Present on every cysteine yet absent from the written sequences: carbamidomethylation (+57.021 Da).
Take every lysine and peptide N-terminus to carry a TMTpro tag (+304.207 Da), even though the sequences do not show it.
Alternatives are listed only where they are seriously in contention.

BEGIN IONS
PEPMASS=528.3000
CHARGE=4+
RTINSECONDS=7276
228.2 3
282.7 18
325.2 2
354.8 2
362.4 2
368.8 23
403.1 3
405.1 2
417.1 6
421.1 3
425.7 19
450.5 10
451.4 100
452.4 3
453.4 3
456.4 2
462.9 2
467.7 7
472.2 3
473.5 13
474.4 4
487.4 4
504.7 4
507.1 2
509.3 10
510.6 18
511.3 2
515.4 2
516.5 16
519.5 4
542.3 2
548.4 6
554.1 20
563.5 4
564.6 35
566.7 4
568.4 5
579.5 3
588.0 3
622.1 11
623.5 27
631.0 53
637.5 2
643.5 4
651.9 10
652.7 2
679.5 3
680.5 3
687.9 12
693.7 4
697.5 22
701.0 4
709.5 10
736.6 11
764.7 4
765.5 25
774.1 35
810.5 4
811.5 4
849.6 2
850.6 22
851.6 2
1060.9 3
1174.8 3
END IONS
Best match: GFNLNPLNQDELK
Reliability: 0.99
Mods: only the fixed ones; Chemical formula: C82[13C]14H154N20[15N]4O28; Calculated mass: 2109.1715 Da; Cleavages seen: 10 of 12; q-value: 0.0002; From protein: p53 and DNA damage-regulated protein 1 (PDRG1, Q9NUG6); Residues: 113-125; Organism: Homo sapiens; Neutral mass: 2109.171 Da
Fragment assignments:
- y2++, 282.7
- b1, 362.4
- y1, 451.4
- y1 M+1, 452.4
- b2, 509.3
- y2, 564.6
- b8++, 588.0
- y8-H2O++, 622.1
- b3, 623.5
- y8++, 631.0
- b9++, 651.9
- y9++, 687.9
- y3, 693.7
- b10++, 709.5
- b4, 736.6
- b11++, 774.1
- b5, 850.6
- b5 M+1, 851.6
- b8, 1174.8

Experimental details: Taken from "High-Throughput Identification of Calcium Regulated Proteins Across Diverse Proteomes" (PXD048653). Biological source: Homo sapiens. Sample conditions: strain: HEK293T; material: cell lysate, soluble fraction after heating; treatment: thermal gradient 42-62 °C (PISA). Protease used: trypsin. Spectra from Orbitrap Eclipse, fragmentation method CID. Fragment tolerance: 0.5 m/z.